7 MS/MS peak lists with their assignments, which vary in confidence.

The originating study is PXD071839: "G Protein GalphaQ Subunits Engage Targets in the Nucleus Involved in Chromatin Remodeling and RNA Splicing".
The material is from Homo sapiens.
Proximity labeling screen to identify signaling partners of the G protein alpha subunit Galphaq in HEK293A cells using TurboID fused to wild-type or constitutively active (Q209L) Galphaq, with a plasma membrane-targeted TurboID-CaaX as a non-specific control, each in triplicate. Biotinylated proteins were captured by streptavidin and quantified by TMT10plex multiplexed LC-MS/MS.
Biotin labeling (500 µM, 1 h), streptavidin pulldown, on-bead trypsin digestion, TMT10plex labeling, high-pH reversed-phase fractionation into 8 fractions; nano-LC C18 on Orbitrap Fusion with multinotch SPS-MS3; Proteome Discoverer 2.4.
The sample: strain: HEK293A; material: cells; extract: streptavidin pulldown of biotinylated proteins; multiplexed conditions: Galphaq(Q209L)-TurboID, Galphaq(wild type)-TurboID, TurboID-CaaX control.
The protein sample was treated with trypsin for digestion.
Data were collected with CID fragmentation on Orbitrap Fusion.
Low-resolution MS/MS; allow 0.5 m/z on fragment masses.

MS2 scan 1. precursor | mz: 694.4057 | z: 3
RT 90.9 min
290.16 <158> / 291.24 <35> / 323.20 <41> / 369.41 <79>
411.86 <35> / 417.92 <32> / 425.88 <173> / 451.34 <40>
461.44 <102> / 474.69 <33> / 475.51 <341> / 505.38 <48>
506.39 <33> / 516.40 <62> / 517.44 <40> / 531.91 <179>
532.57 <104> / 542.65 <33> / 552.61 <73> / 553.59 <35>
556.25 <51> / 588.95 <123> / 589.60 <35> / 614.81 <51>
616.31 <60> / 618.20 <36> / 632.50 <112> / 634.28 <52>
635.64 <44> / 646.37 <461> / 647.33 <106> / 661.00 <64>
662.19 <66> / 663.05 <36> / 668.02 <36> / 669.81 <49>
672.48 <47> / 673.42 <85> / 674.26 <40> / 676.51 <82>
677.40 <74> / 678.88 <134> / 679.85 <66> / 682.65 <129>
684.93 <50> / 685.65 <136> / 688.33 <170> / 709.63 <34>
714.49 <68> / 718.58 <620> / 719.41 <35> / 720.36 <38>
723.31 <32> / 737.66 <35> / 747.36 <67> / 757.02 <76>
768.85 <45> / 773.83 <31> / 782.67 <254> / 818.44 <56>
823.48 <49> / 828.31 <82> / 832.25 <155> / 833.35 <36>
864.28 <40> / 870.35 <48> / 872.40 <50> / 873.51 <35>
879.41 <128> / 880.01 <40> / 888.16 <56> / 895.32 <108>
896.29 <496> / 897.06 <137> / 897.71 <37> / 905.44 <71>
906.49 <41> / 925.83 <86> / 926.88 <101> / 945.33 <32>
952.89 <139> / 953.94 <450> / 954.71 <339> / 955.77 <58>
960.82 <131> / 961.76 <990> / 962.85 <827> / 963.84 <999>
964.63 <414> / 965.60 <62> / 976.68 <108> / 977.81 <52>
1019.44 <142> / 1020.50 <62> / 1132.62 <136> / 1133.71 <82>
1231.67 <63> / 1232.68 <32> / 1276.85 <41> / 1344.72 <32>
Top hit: (+304.21)-K(+304.21)LVINSGN(+0.98)GAVEDR
Estimated confidence: almost certain, 99%
Competing matches: n/a
Calculated monoisotopic mass: 2080.1774 Da
Error: +8.6 ppm
Cleavages seen: 12 of 13
Observed mass: 2080.195 Da
Peak assignments: 290.16 y2+, 646.37 y6+, 818.44 y8+, 905.44 y9+, 1019.44 y10+, 1132.62 y11+, 1231.67 y12+, 616.31 y12++, 1344.72 y13+, 737.66 b1+, 425.88 b2++, 475.51 b3++, 531.91 b4++, 588.95 b5++, 632.50 b6++, 661.00 b7++, 718.58 b8++, 782.67 b10++, 832.25 b11++, 896.29 b12++, 953.94 b13++, 647.33 y6+ isotope, 906.49 y9+ isotope, 1020.50 y10+ isotope, 1133.71 y11+ isotope, 1232.68 y12+ isotope

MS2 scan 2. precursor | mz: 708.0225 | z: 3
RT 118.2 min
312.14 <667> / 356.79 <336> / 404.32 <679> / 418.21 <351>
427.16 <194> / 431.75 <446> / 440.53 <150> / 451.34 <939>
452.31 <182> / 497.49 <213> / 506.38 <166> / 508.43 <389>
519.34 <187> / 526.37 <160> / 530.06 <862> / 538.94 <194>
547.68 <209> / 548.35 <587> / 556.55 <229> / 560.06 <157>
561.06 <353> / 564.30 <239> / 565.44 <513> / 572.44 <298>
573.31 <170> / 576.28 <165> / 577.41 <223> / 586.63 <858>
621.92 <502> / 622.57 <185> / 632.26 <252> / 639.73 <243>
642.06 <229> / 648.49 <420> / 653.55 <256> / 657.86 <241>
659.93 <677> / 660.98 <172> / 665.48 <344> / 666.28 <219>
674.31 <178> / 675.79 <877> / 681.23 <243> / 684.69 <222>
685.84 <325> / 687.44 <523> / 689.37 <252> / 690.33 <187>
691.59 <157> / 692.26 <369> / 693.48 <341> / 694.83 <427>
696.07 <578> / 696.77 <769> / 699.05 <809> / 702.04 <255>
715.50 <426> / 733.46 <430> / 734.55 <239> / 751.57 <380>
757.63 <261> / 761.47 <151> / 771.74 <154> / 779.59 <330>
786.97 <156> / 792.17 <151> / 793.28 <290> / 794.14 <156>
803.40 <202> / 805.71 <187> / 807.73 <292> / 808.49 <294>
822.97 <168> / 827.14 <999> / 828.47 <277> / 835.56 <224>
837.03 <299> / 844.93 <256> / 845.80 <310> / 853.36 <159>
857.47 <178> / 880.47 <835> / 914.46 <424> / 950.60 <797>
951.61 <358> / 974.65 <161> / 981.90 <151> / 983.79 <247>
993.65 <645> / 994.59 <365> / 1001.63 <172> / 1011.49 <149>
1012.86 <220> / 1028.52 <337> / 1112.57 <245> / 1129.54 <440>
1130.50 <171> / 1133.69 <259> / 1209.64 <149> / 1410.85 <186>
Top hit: (+304.21)-VPMTFITNSN(+0.98)GEVDHR
Estimated confidence: highly likely, 95%
Competing matches: n/a
Calculated monoisotopic mass: 2121.0485 Da
Error: -1.4 ppm
Cleavages seen: 12 of 15
Observed mass: 2121.046 Da
Peak assignments: 312.14 y2+, 427.16 y3+, 526.37 y4+, 356.79 y6++, 914.46 y8+, 1028.52 y9+, 1129.54 y10+, 565.44 y10++, 621.92 y11++, 404.32 b1+, 733.46 b4+, 880.47 b5+, 993.65 b6+, 648.49 b9++, 1410.85 b10+, 974.65 b15++, 1011.49 y9-NH3+, 702.04 precursor-H2O+++, 994.59 b6+ isotope, 1130.50 y10+ isotope

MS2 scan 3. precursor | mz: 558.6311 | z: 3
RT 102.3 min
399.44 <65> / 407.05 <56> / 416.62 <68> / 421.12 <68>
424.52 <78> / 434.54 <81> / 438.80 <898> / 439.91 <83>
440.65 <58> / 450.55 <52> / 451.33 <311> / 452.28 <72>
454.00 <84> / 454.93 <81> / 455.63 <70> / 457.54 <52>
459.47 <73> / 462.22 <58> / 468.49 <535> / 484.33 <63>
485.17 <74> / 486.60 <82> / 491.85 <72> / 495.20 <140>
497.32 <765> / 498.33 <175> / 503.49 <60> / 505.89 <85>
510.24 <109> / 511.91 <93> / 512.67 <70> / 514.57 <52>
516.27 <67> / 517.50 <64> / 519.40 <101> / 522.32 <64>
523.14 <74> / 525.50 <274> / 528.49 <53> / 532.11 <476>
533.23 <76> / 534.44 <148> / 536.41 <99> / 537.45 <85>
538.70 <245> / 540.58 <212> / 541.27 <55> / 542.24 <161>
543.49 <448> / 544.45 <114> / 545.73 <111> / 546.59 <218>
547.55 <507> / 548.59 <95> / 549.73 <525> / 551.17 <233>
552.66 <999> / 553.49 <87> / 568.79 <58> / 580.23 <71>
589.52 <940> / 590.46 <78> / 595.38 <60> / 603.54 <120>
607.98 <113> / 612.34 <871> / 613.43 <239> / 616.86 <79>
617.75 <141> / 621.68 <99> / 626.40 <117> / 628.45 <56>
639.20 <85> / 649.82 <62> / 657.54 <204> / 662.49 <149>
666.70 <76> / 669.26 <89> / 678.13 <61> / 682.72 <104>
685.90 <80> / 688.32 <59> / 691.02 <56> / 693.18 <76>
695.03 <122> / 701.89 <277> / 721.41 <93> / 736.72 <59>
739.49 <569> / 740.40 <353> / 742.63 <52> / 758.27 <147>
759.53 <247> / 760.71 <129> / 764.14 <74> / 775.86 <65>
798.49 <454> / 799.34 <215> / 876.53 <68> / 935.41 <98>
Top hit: (+304.21)-GYTIHWN(+0.98)GPAPR
Estimated confidence: almost certain, 99%
Competing matches: n/a
Calculated monoisotopic mass: 1672.8646 Da
Error: +4.1 ppm
Cleavages seen: 6 of 11
Observed mass: 1672.871 Da
Peak assignments: 497.32 y5+, 612.34 y6+, 798.49 y7+, 935.41 y8+, 468.49 y8++, 626.40 b3+, 739.49 b4+, 876.53 b5+, 438.80 b5++, 532.11 b6++, 589.52 b7++, 701.89 b10++, 552.66 precursor-H2O+++, 498.33 y5+ isotope, 613.43 y6+ isotope, 740.40 b4+ isotope, 799.34 y7+ isotope

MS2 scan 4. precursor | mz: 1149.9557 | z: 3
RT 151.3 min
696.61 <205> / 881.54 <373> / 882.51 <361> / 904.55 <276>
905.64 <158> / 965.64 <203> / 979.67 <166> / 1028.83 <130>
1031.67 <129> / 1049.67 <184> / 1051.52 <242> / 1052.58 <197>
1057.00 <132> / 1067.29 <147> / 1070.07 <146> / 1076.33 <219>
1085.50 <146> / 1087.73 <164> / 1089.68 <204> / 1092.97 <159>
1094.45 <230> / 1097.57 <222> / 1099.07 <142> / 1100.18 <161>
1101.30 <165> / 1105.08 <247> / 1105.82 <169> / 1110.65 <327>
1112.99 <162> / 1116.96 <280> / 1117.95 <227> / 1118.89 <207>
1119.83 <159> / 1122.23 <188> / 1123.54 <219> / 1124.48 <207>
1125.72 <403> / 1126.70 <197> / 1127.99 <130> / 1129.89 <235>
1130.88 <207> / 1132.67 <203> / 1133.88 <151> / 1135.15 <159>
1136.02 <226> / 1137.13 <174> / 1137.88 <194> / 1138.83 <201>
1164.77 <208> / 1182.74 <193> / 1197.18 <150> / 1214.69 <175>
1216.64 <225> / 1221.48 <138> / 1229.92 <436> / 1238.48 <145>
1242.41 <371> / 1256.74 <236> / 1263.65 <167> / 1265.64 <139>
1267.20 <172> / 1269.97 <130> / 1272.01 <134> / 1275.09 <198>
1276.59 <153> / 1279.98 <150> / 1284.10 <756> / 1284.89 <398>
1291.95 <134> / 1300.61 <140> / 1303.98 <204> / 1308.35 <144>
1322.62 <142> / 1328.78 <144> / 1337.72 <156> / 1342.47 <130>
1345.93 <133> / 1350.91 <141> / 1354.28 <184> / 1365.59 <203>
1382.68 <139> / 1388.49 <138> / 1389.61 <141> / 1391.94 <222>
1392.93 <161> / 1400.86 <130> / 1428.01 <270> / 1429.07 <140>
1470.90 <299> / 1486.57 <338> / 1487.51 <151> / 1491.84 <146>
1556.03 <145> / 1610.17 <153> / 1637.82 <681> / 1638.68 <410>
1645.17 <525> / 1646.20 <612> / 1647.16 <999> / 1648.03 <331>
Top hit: (+304.21)-GDLENAFLN(+0.98)LVQC(+57.02)IQNK(+304.21)PLYFADR
Estimated confidence: about even, 60%
Competing matches: (+304.21)-GDLENAFLNLVQ(+0.98)C(+57.02)IQNK(+304.21)PLYFADR - less likely, 10%; (+304.21)-GDLENAFLNLVQC(+57.02)IQ(+0.98)NK(+304.21)PLYFADR - less likely, 10%; (+304.21)-GDLEN(+0.98)AFLNLVQC(+57.02)IQNK(+304.21)PLYFADR - less likely, 10%
The site of the modification is ambiguous.
Observed mass: 3446.845 Da
Peak assignments under the best match: 881.54 y7+, 1428.01 y9+, 1556.03 y10+, 1028.83 y14++, 1085.50 y15++, 1308.35 y19++, 1365.59 y20++, 1486.57 y22++, 904.55 b6+, 1051.52 b7+, 1164.77 b8+, 1491.84 b11+, 1284.10 b17++, 1389.61 b19++, 1470.90 b20++, 1637.82 b23++, 905.64 b6+ isotope, 1052.58 b7+ isotope, 1429.07 y9+ isotope

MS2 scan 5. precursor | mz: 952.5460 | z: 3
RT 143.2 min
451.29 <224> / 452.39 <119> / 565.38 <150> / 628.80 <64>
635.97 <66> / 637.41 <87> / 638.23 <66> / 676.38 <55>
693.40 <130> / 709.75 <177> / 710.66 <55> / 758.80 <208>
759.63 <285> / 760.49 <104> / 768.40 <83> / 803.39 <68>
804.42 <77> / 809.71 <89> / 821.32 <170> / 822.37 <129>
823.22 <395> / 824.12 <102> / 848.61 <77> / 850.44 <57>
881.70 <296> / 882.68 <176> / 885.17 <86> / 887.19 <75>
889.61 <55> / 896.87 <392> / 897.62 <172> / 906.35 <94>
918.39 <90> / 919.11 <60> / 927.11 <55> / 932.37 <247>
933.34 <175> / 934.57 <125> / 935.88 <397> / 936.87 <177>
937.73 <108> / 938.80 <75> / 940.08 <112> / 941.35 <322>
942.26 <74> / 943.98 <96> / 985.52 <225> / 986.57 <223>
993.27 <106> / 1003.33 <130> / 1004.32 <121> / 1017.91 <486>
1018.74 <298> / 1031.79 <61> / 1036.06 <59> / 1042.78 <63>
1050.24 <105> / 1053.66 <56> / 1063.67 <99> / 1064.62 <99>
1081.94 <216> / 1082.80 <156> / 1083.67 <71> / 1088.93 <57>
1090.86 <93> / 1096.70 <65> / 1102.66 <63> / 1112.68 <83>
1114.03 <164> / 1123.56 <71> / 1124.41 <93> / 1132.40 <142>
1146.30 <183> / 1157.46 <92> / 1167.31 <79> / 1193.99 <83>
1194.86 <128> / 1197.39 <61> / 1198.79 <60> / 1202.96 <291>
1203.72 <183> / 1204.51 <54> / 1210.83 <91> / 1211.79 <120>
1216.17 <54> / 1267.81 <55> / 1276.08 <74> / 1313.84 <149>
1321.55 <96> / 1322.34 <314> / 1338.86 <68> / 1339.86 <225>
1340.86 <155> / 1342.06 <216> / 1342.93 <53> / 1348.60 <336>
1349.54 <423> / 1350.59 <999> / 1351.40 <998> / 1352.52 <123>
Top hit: (+304.21)-FASFIDK(+304.21)VQ(+0.98)FLEQQNK(+304.21)
Estimated confidence: more likely than not, 65%
Competing matches: (+304.21)-FASFIDK(+304.21)VQFLEQ(+0.98)QNK(+304.21) - less likely, 20%
The site of the modification is ambiguous.
Observed mass: 2854.616 Da
Peak assignments under the best match: 451.29 y1+, 565.38 y2+, 693.40 y3+, 821.32 y4+, 1063.67 y6+, 1210.83 y7+, 1339.86 y8+, 935.88 y10++, 1050.24 y12++, 1123.56 y13++, 1167.31 y14++, 985.52 b6+, 823.22 b9++, 896.87 b10++, 1017.91 b12++, 1146.30 b14++, 676.38 y3-NH3+, 803.39 y4-H2O+, 804.42 y4-NH3+, 1202.96 y15++ or b15++, 1340.86 y8+ isotope

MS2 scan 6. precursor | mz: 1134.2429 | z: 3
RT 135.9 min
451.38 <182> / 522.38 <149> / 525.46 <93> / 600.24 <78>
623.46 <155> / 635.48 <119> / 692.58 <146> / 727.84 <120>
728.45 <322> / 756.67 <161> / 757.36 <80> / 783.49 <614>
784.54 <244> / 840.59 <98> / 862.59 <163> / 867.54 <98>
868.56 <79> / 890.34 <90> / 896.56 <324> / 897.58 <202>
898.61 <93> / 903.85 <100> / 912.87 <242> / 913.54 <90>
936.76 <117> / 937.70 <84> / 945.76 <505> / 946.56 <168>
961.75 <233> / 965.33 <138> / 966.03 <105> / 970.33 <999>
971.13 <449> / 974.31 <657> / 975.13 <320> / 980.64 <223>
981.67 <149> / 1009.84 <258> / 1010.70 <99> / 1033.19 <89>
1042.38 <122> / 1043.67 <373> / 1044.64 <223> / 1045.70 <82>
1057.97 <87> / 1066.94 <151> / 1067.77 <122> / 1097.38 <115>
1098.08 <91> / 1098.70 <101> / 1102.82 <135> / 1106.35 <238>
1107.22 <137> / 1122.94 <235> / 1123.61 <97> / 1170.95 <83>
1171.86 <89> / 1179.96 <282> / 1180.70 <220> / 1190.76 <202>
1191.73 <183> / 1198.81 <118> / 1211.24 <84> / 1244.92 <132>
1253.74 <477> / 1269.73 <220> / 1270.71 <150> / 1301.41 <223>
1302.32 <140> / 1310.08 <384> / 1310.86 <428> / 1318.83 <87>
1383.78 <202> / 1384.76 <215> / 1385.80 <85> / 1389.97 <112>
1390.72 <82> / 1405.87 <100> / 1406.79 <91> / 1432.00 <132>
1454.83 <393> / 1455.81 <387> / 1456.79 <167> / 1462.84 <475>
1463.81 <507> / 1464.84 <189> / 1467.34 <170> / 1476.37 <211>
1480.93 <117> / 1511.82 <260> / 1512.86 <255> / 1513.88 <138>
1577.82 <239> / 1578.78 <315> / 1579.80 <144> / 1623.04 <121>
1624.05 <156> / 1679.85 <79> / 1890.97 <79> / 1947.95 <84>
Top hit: (+304.21)-HTGPGILSMANAGPNTN(+0.98)GSQFFIC(+57.02)TAK(+304.21)
Estimated confidence: more likely than not, 80%
Competing matches: (+304.21)-HTGPGILSMANAGPN(+0.98)TNGSQFFIC(+57.02)TAK(+304.21) - less likely, 10%
The site of the modification is ambiguous.
Observed mass: 3399.707 Da
Peak assignments under the best match: 451.38 y1+, 522.38 y2+, 623.46 y3+, 783.49 y4+, 896.56 y5+, 1043.67 y6+, 1190.76 y7+, 1318.83 y8+, 1405.87 y9+, 1462.84 y10+, 1577.82 y11+, 945.76 y14++, 974.31 y15++, 1009.84 y16++, 1211.24 y20++, 600.24 b3+, 867.54 b6+, 980.64 b7+, 1198.81 b9+, 1269.73 b10+, 635.48 b10++, 1383.78 b11+, 692.58 b11++, 1454.83 b12+, 727.84 b12++, 1511.82 b13+, 756.67 b13++, 970.33 b17++, 1042.38 b19++, 1106.35 b20++, 1179.96 b21++, 1310.08 b23++, 1389.97 b24++, 1180.70 b9-H2O+, 1033.19 b19-H2O++, 784.54 y4+ isotope, 897.58 y5+ isotope, 981.67 b7+ isotope, 1044.64 y6+ isotope, 1191.73 y7+ isotope, 1270.71 b10+ isotope, 1384.76 b11+ isotope, 1406.79 y9+ isotope, 1455.81 b12+ isotope, 1463.81 y10+ isotope, 1512.86 b13+ isotope

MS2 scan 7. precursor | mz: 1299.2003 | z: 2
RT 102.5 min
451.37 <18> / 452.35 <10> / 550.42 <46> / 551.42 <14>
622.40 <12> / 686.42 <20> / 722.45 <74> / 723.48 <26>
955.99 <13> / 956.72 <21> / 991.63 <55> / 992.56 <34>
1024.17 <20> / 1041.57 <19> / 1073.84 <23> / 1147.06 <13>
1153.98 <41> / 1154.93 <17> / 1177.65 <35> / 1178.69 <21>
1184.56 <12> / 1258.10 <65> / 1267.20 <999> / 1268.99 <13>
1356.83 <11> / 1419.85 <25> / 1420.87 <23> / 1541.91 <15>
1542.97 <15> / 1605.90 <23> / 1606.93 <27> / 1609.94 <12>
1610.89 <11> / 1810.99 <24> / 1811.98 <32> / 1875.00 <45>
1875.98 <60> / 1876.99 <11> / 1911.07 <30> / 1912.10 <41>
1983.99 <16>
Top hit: (+304.21)-FSM(+15.99)PGFK(+304.21)GEGPDGDVK(+304.21) with an M+1 precursor
Estimated confidence: almost certain, 99%
Competing matches: n/a
Calculated monoisotopic mass: 2595.3825 Da
Cleavages seen: 6 of 15
Observed mass: 2596.386 Da (M+1 peak)
Peak assignments: 451.37 y1+, 550.42 y2+, 722.45 y4+, 991.63 y7+, 1177.65 y9+, 1911.07 y13+, 686.42 b3+, 1419.85 b7+, 1605.90 b9+, 1875.00 b12+, 1024.17 b14++, 551.42 y2+ isotope, 723.48 y4+ isotope, 992.56 y7+ isotope, 1178.69 y9+ isotope, 1420.87 b7+ isotope, 1606.93 b9+ isotope, 1875.98 b12+ isotope, 1912.10 y13+ isotope